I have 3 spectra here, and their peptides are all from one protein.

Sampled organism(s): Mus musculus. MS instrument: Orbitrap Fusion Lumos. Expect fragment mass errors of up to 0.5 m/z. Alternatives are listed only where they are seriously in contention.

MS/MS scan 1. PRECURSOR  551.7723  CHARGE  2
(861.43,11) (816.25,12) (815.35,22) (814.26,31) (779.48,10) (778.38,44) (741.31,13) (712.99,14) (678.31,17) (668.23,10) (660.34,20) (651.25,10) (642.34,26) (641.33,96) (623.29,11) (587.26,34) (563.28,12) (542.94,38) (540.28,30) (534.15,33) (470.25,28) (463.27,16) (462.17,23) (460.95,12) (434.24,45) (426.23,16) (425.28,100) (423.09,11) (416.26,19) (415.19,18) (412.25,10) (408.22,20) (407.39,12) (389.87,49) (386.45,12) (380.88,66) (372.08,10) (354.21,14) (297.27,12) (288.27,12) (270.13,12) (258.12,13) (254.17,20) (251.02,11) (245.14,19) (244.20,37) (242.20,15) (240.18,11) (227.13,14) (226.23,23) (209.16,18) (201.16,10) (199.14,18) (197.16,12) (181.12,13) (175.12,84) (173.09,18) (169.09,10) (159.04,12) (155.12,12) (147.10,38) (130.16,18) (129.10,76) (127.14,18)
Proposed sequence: [Ammonia-loss]-QAAAHTDHLR - near certain, 99%
Ion assignments: {"155.12": "a2", "175.12": "y1", "254.17": "b3", "288.27": "y2", "389.87": "y6^2", "408.22": "y3-NH3 or b8^2", "425.28": "y3", "426.23": "y3 isotope", "460.95": "y8^2", "462.17": "b5", "540.28": "y4", "542.94": "precursor-H2O^2", "563.28": "b6", "623.29": "y5-H2O", "641.33": "y5", "642.34": "y5 isotope", "660.34": "b7-H2O", "678.31": "b7", "778.38": "y6", "779.48": "y6 isotope"}

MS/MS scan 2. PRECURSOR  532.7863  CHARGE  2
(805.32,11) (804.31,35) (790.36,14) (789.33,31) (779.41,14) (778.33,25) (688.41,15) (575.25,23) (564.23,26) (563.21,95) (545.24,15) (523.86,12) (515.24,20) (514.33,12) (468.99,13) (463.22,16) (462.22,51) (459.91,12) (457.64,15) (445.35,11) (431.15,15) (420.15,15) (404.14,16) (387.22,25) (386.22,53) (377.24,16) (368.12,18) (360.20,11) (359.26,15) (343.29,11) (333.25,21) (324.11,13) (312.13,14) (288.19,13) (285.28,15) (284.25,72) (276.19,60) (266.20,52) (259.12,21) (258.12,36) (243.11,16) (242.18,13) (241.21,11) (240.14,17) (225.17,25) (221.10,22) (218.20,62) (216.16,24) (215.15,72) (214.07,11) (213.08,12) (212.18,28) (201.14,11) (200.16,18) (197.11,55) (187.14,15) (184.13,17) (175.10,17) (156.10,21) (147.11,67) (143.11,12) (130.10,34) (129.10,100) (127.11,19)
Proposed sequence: M[Oxidation]KTIIEDAK - near certain, 99%
Ion assignments: {"129.10": "y1-H2O", "147.11": "y1", "200.16": "y2-H2O", "218.20": "y2", "258.12": "b2-H2O", "276.19": "b2", "288.19": "y5^2", "333.25": "y3", "359.26": "b3-H2O", "377.24": "b3", "462.22": "y4", "463.22": "y4 isotope", "523.86": "precursor-H2O^2", "575.25": "y5", "688.41": "y6", "789.33": "y7", "790.36": "y7 isotope"}

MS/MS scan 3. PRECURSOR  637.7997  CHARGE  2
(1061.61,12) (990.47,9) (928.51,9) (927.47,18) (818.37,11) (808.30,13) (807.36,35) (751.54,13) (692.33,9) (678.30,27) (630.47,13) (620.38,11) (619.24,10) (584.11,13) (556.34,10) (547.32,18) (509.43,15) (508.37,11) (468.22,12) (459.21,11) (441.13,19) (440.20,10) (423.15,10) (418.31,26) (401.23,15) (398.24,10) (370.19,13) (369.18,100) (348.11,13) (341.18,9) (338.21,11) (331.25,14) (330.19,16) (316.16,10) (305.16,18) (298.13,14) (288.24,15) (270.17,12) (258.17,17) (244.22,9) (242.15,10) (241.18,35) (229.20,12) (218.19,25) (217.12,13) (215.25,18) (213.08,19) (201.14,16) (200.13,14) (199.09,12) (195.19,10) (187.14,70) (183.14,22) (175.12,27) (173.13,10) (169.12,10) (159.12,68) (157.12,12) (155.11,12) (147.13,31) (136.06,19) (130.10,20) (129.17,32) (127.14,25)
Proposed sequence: [Ammonia-loss]-QEQVEMESLAK - near certain, 99%
Ion assignments: {"129.17": "y1-H2O", "147.13": "y1", "200.13": "y2-H2O", "201.14": "y2-NH3", "213.08": "a2", "218.19": "y2", "241.18": "b2", "331.25": "y3", "341.18": "a3", "369.18": "b3", "370.19": "b3 isotope", "401.23": "y4-NH3", "418.31": "y4", "440.20": "a4", "468.22": "b4", "547.32": "y5", "678.30": "y6", "807.36": "y7", "808.30": "y7 isotope"}

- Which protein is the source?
  MICOS complex subunit Mic60 (Immt, Q8CAQ8).

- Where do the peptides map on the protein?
  QEQVEMESLAK (211-221), MKTIIEDAK (304-312), QAAAHTDHLR (485-494).

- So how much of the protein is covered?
  The peptides include 30 of the 757 residues of the protein (4%).